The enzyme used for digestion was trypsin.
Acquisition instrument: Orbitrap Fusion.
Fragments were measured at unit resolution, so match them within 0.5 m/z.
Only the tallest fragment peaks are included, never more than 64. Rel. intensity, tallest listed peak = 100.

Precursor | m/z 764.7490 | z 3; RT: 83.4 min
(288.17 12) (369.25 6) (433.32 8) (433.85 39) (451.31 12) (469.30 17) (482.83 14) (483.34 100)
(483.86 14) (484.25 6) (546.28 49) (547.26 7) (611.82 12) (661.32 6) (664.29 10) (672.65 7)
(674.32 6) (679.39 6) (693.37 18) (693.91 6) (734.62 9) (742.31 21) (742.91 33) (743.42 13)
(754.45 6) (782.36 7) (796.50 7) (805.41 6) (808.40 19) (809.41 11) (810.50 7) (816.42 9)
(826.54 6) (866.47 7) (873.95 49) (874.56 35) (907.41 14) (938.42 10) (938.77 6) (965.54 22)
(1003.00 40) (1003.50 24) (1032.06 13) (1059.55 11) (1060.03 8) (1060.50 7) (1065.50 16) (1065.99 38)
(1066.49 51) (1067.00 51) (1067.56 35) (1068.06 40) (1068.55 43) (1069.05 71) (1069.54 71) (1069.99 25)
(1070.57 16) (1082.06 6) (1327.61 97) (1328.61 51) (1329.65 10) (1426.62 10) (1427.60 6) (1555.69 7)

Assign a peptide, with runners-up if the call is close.
[TMTpro]-K[TMTpro]EVPC[Carbamidomethyl]YVFDEELR
Confidence: 0.99

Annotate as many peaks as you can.
y2: 288.17
b1(2+): 369.25
b2(2+): 433.85
b3(2+): 483.34
y4: 546.28
y4 iso1: 547.26
b5(2+): 611.82
y5: 661.32
y10(2+): 664.29
b6(2+): 693.37
b7(2+): 742.91
y6: 808.40
y6 iso1: 809.41
b8(2+): 816.42
b2: 866.47
b9(2+): 873.95
y7: 907.41
b10(2+): 938.42
b3: 965.54
b11(2+): 1003.00
b12(2+): 1059.55
y10: 1327.61
y10 iso1: 1328.61
y11: 1426.62
y11 iso1: 1427.60
y12: 1555.69

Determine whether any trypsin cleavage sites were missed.
1, after K1.

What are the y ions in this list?
y2, y4, y5, y6, y7, y10, y11 and y12.

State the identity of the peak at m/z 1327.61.
m/z 1327.61: y10, the last 10 residues (PCYVFDEELR), charge 1+.

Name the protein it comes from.
Cation-independent mannose-6-phosphate receptor (IGF2R, F6RDI1), residues 170 to 182.